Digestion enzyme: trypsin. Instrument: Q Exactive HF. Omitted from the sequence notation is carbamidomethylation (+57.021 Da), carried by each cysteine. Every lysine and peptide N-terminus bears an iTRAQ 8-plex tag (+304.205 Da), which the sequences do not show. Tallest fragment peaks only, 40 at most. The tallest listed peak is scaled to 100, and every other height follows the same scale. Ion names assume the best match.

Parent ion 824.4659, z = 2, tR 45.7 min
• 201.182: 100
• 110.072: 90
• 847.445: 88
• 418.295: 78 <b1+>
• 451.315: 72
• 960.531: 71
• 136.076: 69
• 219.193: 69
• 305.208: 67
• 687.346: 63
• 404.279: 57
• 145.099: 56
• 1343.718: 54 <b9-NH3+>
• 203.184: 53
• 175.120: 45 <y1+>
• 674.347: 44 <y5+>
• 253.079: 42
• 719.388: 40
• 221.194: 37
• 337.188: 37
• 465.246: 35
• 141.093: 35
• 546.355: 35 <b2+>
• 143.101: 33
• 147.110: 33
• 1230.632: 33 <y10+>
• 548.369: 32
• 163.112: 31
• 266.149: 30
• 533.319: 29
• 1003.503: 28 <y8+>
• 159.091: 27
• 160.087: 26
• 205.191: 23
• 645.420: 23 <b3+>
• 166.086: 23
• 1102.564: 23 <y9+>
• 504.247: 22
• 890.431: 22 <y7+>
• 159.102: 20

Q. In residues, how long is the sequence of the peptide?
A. The peptide has 11 residues.

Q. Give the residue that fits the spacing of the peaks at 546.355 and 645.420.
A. For a gap of 99.065, the match is valine (V), with residue mass 99.068.

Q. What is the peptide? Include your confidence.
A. LQVITDEEQLR (confidence 99%)

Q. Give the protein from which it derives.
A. Rap guanine nucleotide exchange factor (C7M84_025213, A0A423TYV0), residues 417 to 427.